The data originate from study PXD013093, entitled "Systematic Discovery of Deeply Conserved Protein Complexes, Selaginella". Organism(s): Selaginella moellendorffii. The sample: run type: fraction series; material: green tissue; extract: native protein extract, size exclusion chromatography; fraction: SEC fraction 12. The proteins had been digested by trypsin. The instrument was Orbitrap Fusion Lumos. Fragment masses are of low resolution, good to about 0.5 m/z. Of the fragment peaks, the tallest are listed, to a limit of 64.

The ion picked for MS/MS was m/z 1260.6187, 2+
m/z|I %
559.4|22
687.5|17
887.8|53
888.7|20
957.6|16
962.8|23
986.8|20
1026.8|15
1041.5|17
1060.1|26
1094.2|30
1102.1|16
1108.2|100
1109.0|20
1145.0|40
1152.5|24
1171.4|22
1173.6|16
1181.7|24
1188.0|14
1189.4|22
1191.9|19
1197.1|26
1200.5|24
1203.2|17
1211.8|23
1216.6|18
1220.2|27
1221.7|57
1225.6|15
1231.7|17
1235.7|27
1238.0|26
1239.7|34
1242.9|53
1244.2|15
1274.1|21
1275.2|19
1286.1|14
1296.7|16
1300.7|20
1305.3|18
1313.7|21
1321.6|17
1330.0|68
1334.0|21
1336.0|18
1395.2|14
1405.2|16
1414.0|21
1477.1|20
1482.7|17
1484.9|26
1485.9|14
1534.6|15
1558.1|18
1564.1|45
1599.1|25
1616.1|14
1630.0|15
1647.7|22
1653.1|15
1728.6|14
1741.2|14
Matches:
* GGSWNNGNGLSFGGAGTVSLGASPSIR | fairly high
Mass error: +3.0 ppm | Intensity explained: 24% | Bond coverage: 8 of 26 | Residues whose order the peaks leave open: G1-L10, G13-A15, G16-T17, S19-L20, G21-A22, S23-R27
Fragment annotation: 1330.0 y15, 887.8 y9, 1564.1 y17, 1145.0 y12, 559.4 y5, 1477.1 y16, 986.8 y10, 888.7 y9 M+1, 1191.9 b12, 687.5 y7, 957.6 b10, 1026.8 b11-H2O, 1616.1 b18-H2O